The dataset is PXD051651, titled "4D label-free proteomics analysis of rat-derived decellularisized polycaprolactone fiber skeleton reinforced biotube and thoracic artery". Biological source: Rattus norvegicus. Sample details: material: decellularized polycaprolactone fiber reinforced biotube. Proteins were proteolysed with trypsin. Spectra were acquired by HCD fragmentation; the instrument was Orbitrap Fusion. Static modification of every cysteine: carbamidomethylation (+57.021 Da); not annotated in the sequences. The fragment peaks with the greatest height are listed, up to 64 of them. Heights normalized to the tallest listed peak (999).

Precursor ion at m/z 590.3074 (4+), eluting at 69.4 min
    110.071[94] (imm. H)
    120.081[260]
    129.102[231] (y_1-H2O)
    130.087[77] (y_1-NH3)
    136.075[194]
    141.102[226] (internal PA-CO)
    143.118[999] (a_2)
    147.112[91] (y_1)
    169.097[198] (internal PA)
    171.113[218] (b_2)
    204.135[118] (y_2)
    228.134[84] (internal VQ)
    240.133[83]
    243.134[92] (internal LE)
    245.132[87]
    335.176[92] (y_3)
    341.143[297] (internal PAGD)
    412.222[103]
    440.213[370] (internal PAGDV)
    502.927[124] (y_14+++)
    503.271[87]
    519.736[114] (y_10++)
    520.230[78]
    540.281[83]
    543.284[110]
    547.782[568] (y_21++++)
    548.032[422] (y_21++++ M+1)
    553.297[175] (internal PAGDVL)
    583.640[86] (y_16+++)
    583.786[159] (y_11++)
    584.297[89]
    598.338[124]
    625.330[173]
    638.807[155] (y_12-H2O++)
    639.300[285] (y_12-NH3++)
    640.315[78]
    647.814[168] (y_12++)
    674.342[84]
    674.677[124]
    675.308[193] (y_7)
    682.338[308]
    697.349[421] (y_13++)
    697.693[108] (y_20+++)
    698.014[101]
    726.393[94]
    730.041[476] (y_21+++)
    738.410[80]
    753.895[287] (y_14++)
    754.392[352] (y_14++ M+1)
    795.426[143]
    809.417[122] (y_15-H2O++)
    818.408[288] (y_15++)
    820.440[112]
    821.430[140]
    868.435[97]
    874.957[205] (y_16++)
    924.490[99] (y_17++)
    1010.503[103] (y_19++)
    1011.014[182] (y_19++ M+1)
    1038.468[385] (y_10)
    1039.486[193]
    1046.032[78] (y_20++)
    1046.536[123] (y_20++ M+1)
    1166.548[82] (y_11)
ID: GLPAGDVLELVQKPHEGPGEMGK [99%]
Modifications: none
Mass error: -1.9 ppm
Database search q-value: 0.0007
Neutral mass: 2357.200 Da
Order not shown by the fragments: G1-L2, G5-D6, P14-E16, G17-E20